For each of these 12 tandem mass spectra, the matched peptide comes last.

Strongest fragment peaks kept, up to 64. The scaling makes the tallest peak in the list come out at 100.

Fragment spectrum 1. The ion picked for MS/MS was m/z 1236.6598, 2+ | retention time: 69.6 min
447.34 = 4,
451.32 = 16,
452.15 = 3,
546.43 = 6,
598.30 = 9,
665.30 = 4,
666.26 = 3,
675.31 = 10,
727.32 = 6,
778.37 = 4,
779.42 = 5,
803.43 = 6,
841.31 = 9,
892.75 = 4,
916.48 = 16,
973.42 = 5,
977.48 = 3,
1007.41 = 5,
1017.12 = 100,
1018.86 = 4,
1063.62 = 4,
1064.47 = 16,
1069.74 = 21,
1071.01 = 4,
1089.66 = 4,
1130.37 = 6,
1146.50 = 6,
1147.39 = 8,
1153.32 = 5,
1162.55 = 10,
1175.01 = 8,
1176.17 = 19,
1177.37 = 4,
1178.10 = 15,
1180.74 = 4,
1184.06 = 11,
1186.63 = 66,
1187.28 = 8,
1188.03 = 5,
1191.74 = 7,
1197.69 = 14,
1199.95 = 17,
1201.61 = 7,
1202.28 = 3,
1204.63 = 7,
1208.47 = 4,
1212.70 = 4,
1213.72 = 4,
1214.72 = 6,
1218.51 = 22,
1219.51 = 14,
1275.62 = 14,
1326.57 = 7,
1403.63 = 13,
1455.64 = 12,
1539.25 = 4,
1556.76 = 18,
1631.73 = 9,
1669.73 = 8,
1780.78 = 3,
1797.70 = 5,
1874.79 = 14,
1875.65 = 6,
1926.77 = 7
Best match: [+304.2071]-AAVEQLTEEQK[+100.0160]NEFK[+304.2071]
How sure: 90%
Competing matches: none
Bond coverage: 13 of 14; Protein match: Troponin C, slow skeletal and cardiac muscles (TNNC1, P63316); Observed mass: 2471.305 Da
Peak annotations: 447.34 [b2], 451.32 [y1], 452.15 [y1 iso1], 546.43 [b3], 598.30 [y2], 675.31 [b4], 727.32 [y3], 803.43 [b5], 841.31 [y4], 916.48 [b6], 1146.50 [b8], 1197.69 [y6], 1275.62 [b9], 1326.57 [y7], 1403.63 [b10], 1455.64 [y8], 1556.76 [y9], 1631.73 [b11], 1669.73 [y10], 1780.78 [y11-NH3], 1797.70 [y11], 1874.79 [b13], 1875.65 [b13 iso1], 1926.77 [y12]

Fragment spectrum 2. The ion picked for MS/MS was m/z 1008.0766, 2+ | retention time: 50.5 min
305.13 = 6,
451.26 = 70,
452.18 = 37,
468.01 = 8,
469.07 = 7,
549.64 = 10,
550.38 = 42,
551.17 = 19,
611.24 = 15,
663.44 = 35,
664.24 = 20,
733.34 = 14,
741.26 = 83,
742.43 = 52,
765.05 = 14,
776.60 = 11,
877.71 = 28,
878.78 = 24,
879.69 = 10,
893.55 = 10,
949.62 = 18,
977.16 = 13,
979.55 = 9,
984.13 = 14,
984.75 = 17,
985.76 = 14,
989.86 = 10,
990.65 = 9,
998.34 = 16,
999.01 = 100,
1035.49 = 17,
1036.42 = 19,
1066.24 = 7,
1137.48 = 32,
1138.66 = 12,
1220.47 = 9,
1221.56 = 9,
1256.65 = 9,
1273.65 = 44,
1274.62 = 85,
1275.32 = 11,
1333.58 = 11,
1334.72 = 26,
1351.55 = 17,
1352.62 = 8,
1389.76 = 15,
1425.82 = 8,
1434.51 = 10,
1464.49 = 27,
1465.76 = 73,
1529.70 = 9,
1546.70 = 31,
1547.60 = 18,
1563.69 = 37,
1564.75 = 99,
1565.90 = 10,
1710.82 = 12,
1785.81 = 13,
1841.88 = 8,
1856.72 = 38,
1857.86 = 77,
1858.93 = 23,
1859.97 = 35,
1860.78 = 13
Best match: [+304.2071]-YGTDHTSATLIVK[+304.2071] via the M+1 peak
How sure: 99%
Competing matches: none
Bond coverage: 9 of 12; Protein match: Titin (TTN, Q8WZ42); Observed mass: 2014.139 Da (M+1 peak)
Peak annotations: 451.26 [y1], 468.01 [b1], 550.38 [y2], 663.44 [y3], 664.24 [y3 iso1], 741.26 [b4], 742.43 [b4 iso1], 765.05 [y12-H2O++], 776.60 [y4], 877.71 [y5], 979.55 [b6], 998.34 [precursor-H2O++], 1035.49 [y7], 1066.24 [b7], 1137.48 [b8], 1138.66 [b8 iso1], 1220.47 [b9-H2O], 1256.65 [y9-NH3], 1273.65 [y9], 1333.58 [b10-H2O], 1351.55 [b10], 1352.62 [b10 iso1], 1464.49 [b11], 1529.70 [y12-NH3], 1546.70 [y12], 1547.60 [y12 iso1], 1563.69 [b12]

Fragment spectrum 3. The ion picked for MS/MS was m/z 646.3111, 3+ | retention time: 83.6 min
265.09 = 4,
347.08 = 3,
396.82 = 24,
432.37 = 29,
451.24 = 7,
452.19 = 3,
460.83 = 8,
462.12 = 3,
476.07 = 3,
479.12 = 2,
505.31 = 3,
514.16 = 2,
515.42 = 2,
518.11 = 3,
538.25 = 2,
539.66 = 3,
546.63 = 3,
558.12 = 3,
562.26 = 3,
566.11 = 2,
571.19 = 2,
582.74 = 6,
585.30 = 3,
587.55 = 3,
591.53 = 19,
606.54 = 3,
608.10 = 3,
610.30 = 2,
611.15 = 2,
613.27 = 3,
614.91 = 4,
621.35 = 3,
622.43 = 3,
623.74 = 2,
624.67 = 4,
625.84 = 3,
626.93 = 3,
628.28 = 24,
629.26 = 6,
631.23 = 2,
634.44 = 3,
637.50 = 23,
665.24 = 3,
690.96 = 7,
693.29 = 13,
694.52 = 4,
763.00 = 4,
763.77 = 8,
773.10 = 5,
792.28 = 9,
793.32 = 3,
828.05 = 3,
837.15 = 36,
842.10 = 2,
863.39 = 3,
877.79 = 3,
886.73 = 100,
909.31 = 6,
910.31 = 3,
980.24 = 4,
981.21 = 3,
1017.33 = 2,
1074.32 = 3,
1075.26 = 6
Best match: [+304.2071]-TVGMVAGDEESYEVF
How sure: 90%
Competing matches: none
Bond coverage: 9 of 14; Protein match: Creatine kinase S-type, mitochondrial (CKMT2, P17540); Observed mass: 1935.911 Da
Peak annotations: 265.09 [y2], 396.82 [b5++], 432.37 [b6++], 505.31 [b2], 562.26 [b3], 693.29 [b4], 763.77 [b12-H2O++ or b12-NH3++], 773.10 [y6], 792.28 [b5], 793.32 [b5 iso1], 837.15 [b13++], 863.39 [b6], 886.73 [b14++], 1017.33 [y8], 1074.32 [y9]

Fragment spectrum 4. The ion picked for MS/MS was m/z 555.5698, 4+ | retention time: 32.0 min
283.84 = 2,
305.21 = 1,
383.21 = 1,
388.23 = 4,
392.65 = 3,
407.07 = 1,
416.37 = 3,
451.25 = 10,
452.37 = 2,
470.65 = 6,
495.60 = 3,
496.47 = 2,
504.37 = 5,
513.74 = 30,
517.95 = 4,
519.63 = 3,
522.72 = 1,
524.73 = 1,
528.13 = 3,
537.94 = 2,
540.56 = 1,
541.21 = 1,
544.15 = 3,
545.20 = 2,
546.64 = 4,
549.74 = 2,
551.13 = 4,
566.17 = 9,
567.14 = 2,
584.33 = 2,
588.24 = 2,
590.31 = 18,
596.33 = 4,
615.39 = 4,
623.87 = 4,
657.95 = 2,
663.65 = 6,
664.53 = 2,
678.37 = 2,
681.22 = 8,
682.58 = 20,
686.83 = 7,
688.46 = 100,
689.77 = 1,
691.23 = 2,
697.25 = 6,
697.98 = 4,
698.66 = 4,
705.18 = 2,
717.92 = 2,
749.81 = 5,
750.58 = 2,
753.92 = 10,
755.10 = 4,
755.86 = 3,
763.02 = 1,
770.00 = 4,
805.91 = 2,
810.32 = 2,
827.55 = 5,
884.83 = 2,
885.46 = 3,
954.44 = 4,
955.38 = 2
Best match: [+304.2071]-RK[+304.2071]NPAAYEN[+0.9840]DK[+304.2071]
How sure: 99%
Competing matches: none
Bond coverage: 4 of 10; Protein match: Cytochrome b-c1 complex subunit 8 (UQCRQ, O14949); Observed mass: 2218.250 Da
Peak annotations: 451.25 [y1], 452.37 [y1 iso1], 513.74 [b8+++ or y6-H2O++], 566.17 [y2], 567.14 [y2 iso1], 590.31 [b10+++], 623.87 [b6++], 681.22 [y3], 770.00 [b8++], 827.55 [b9++], 884.83 [b10++]

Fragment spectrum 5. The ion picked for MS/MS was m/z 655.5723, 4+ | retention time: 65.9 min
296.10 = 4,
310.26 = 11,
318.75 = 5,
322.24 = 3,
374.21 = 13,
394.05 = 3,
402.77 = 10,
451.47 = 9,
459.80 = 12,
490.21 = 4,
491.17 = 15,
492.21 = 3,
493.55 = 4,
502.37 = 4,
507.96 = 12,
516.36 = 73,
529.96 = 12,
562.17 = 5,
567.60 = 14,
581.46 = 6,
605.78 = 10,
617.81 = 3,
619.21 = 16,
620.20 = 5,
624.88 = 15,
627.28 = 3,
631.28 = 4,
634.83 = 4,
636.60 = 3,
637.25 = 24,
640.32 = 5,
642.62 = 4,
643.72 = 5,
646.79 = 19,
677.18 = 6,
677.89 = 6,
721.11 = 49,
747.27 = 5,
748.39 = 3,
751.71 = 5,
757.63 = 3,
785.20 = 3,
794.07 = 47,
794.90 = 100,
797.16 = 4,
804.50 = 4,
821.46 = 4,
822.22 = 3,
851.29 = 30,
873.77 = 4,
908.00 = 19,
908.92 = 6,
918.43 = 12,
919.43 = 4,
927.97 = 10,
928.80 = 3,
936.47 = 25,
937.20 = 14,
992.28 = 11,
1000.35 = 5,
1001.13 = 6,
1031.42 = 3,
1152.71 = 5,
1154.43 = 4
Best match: [+304.2071]-WQQGNIFSC[+57.0215]SVMHEALHNR via the M+1 peak
How sure: 85%
Competing matches: none
Bond coverage: 8 of 18; Protein match: Immunoglobulin heavy constant gamma 3 (IGHG3, P01860); Observed mass: 2618.260 Da (M+1 peak)
Peak annotations: 310.26 [b2++], 374.21 [b3++], 402.77 [b4++], 459.80 [b5++], 491.17 [b1], 492.21 [b1 iso1], 516.36 [b6++], 529.96 [y13+++], 567.60 [y14+++], 605.78 [y15+++], 619.21 [b2], 620.20 [b2 iso1], 624.88 [y16+++], 677.18 [y11++], 721.11 [y12++], 747.27 [b3], 794.07 [y13++], 804.50 [b4], 851.29 [y14++], 908.00 [y15++], 918.43 [b5], 919.43 [b5 iso1], 936.47 [y16++], 1000.35 [y17++], 1031.42 [b6]

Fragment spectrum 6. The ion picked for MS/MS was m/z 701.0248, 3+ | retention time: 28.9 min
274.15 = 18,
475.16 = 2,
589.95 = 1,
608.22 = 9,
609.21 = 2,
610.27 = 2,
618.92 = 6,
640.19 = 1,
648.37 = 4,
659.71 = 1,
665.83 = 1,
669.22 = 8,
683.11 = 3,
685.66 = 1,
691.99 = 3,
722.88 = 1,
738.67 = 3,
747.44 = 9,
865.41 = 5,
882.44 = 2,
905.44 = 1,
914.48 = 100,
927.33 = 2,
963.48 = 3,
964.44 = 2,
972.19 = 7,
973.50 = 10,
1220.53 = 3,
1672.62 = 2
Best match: [+304.2071]-STDQEPTRPQPGGGDVR
How sure: 90%
Competing matches: none
Bond coverage: 5 of 16; Protein match: Xin actin-binding repeat-containing protein 1 (XIRP1, Q702N8); Observed mass: 2100.053 Da
Peak annotations: 274.15 [y2], 608.22 [b3], 609.21 [b3 iso1], 618.92 [y12++], 683.11 [y13++], 747.44 [y14++], 865.41 [b5], 882.44 [y9], 914.48 [b15++]

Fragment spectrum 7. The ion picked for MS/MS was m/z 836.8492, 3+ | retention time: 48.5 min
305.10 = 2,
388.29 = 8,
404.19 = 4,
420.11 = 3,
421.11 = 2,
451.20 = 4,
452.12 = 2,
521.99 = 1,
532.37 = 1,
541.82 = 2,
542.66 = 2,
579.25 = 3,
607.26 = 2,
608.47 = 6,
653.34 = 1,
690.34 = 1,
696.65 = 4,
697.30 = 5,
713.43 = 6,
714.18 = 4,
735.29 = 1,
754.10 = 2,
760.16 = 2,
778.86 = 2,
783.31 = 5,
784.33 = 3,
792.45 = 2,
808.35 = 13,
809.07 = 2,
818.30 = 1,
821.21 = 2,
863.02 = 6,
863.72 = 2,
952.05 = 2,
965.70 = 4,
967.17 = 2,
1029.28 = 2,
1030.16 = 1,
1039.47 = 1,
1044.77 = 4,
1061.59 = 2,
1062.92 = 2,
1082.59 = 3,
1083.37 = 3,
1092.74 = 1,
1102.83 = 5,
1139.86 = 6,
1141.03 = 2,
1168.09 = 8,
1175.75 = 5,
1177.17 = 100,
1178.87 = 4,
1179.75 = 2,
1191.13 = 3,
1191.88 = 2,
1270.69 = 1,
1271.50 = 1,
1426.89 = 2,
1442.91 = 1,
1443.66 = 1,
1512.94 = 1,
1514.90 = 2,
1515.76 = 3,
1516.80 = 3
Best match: [+304.2071]-DK[+304.2071]TEPIK[+304.2071]GFQK[+304.2071] via the M+1 peak
How sure: 85%
Competing matches: none
Bond coverage: 6 of 10; Protein match: Lipoamide acyltransferase component of branched-chain alpha-keto acid dehydrogenase complex, mitochondrial (DBT, P11182); Observed mass: 2507.526 Da (M+1 peak)
Peak annotations: 420.11 [b1], 451.20 [y1], 541.82 [b4++], 579.25 [y2], 608.47 [y5++], 713.43 [y7++], 783.31 [y4], 784.33 [y4 iso1], 863.02 [b7++], 1044.77 [y10++], 1082.59 [b4]

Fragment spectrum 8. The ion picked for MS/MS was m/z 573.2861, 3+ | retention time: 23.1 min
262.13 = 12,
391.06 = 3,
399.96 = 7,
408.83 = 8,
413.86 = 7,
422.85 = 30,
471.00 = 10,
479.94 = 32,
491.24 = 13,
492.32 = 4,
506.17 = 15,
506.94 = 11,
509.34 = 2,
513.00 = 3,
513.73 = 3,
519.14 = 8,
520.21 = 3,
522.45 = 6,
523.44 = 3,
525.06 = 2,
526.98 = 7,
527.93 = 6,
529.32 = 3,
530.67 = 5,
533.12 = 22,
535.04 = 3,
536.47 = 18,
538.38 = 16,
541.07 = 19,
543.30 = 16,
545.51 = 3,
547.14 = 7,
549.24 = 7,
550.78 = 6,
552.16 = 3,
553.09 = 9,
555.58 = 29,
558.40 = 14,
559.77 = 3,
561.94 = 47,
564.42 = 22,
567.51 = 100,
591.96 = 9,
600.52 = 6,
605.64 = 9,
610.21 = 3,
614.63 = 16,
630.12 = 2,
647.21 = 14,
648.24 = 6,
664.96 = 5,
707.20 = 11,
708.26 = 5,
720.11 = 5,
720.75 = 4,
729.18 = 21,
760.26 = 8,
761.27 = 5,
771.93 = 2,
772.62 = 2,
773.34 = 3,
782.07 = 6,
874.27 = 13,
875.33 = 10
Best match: [+304.2071]-GETN[+0.9840]HNIQQESR
How sure: 95%
Competing matches: none
Bond coverage: 8 of 11; Protein match: Xin actin-binding repeat-containing protein 2 (XIRP2, A4UGR9); Observed mass: 1716.836 Da
Peak annotations: 262.13 [y2], 391.06 [y3], 422.85 [b5++], 479.94 [b6++], 491.24 [b2], 492.32 [b2 iso1], 506.17 [y8++], 519.14 [y4], 520.21 [y4 iso1], 536.47 [b7++], 567.51 [precursor-H2O+++], 614.63 [y10++], 647.21 [y5], 648.24 [y5 iso1], 707.20 [b4], 708.26 [b4 iso1], 729.18 [b10++], 760.26 [y6], 874.27 [y7]

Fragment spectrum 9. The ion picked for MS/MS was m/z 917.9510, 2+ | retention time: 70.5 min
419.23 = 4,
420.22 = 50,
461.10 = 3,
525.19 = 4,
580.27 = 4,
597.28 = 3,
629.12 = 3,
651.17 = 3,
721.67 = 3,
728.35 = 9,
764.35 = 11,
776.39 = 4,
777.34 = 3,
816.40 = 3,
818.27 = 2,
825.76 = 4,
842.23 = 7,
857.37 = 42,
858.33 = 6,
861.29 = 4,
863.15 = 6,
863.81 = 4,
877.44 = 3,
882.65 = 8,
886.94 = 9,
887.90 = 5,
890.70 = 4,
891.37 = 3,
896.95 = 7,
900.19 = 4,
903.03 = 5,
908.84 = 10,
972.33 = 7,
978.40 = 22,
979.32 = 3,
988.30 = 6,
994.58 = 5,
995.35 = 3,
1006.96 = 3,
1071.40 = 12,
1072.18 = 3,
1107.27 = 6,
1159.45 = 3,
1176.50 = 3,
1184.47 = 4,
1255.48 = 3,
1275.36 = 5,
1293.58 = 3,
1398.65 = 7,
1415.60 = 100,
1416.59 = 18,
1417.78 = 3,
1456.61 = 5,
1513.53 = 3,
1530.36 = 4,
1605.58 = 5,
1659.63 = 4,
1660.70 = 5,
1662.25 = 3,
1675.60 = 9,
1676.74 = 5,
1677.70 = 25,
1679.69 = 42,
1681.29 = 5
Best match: [+304.2071]-N[+0.9840]C[+57.0215]AIVDESVYGFR
How sure: 99%
Competing matches: none
Bond coverage: 11 of 12; Protein match: Titin (TTN, Q8WZ42); Observed mass: 1833.887 Da
Peak annotations: 420.22 [b1], 525.19 [y4-NH3], 580.27 [b2], 651.17 [b3], 728.35 [y6], 764.35 [b4], 857.37 [y7], 858.33 [y7 iso1], 908.84 [precursor-H2O++], 972.33 [y8], 978.40 [b6], 979.32 [b6 iso1], 1071.40 [y9], 1176.50 [b8-H2O], 1184.47 [y10], 1255.48 [y11], 1293.58 [b9], 1398.65 [y12-NH3], 1415.60 [y12], 1416.59 [y12 iso1], 1456.61 [b10], 1513.53 [b11], 1660.70 [b12]

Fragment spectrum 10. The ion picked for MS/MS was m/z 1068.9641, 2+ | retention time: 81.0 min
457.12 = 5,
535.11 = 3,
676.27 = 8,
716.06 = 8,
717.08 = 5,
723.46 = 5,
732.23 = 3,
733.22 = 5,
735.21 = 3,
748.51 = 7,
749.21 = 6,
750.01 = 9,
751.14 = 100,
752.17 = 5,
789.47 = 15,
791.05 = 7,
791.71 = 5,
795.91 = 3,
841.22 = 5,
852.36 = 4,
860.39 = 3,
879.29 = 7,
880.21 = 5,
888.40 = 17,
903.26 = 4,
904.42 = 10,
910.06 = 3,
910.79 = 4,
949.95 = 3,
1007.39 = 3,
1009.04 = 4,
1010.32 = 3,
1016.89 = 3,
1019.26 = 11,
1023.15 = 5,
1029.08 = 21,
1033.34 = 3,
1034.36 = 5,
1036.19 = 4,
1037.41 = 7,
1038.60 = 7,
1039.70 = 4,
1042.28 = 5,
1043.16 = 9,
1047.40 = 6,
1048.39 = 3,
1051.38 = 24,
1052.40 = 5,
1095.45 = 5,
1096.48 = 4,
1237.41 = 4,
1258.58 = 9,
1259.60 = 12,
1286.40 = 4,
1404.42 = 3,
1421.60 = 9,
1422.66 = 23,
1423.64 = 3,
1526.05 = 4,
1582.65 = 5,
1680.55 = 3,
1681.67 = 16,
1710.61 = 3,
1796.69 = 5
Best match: [+304.2071]-FTAVEDQYYC[+57.0215]VDC[+57.0215]Y
How sure: 85%
Competing matches: none
Bond coverage: 6 of 13; Protein match: Four and a half LIM domains protein 1 (FHL1, Q13642); Observed mass: 2135.914 Da
Peak annotations: 457.12 [y3], 716.06 [y5], 723.46 [b4], 852.36 [b5], 879.29 [y6], 880.21 [y6 iso1], 1042.28 [y7], 1095.45 [b7], 1096.48 [b7 iso1], 1258.58 [b8], 1421.60 [b9], 1680.55 [b11]

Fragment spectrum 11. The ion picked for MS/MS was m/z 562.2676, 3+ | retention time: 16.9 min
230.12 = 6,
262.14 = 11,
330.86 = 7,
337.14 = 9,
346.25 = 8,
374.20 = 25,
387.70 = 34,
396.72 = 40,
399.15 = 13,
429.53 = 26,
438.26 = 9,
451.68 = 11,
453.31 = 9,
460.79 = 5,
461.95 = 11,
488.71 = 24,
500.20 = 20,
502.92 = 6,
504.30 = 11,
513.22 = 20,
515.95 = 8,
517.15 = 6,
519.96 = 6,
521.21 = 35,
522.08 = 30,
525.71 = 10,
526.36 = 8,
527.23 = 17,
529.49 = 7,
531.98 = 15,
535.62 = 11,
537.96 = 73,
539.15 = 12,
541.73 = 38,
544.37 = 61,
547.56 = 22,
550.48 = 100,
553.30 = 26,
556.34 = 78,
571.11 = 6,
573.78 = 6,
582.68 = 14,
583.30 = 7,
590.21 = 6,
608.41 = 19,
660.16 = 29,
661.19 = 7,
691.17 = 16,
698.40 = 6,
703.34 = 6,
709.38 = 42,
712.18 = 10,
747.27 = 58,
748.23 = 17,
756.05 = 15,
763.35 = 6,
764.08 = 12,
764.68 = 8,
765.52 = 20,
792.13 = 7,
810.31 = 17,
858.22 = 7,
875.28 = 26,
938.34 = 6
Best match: [+304.2071]-TDSTTQSC[+57.0215]THSR
How sure: 99%
Competing matches: none
Bond coverage: 10 of 11; Protein match: Translation initiation factor eIF2B subunit epsilon (EIF2B5, Q13144); Observed mass: 1683.781 Da
Peak annotations: 262.14 [y2], 374.20 [y6++], 399.15 [y3], 438.26 [y7++], 460.79 [b6-H2O++], 488.71 [y8++], 500.20 [y4], 513.22 [b7++], 521.21 [b2], 556.34 [precursor-H2O+++], 573.78 [y10-H2O++], 582.68 [y10++], 590.21 [b3-H2O], 608.41 [b3], 660.16 [y5], 661.19 [y5 iso1], 703.34 [b10-H2O++], 709.38 [b4], 712.18 [b10++], 747.27 [y6], 748.23 [y6 iso1], 756.05 [b11++], 810.31 [b5], 875.28 [y7], 938.34 [b6]

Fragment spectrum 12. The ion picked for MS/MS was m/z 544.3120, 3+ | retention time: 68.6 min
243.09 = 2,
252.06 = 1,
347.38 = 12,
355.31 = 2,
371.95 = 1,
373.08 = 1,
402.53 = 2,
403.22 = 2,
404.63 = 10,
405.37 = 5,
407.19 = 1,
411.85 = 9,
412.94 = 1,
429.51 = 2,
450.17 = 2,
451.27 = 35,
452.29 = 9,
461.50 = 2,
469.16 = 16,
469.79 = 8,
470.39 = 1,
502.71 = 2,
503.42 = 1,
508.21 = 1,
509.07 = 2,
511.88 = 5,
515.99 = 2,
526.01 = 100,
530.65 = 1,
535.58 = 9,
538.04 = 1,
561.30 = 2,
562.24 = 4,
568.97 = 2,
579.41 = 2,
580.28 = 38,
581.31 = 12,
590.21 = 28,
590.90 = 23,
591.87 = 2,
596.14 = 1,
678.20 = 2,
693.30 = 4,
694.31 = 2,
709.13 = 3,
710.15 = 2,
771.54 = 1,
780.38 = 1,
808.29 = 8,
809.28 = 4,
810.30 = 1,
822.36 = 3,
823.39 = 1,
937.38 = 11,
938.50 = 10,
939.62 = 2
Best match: [+304.2071]-MC[+57.0215]LVEIEK[+304.2071] via the M+1 peak
How sure: 90%
Competing matches: none
Bond coverage: 5 of 7; Observed mass: 1629.914 Da (M+1 peak)
Peak annotations: 347.38 [y3++], 404.63 [b4++], 411.85 [y4++], 451.27 [y1], 452.29 [y1 iso1], 469.16 [b5++], 526.01 [b6++], 562.24 [y2-H2O], 580.28 [y2], 581.31 [y2 iso1], 590.21 [b7++], 693.30 [y3], 709.13 [b3], 808.29 [b4], 809.28 [b4 iso1], 822.36 [y4], 823.39 [y4 iso1], 937.38 [b5]

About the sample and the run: Source organism: Homo sapiens. enzyme=trypsin. Instrument: Orbitrap Fusion Lumos (fragmentation by CID). Fragment m/z values are accurate only to about 0.5.